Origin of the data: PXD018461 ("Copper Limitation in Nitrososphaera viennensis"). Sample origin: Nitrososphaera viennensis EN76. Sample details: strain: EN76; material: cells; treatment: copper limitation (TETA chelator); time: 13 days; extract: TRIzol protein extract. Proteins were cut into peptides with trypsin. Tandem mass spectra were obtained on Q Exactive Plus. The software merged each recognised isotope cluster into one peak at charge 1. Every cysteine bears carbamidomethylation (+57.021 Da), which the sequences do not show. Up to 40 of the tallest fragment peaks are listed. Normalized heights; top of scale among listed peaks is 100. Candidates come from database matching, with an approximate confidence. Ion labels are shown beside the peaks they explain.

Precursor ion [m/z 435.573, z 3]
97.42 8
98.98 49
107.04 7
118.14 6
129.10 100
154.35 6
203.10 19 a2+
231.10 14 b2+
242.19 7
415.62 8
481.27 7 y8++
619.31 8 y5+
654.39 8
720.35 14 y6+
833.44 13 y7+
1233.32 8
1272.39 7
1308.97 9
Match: TEIKLTSDELR (confidence 0.99)
Modifications: none | Monoisotopic mass: 1303.6983 Da | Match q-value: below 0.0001 | Neutral mass: 1303.697 Da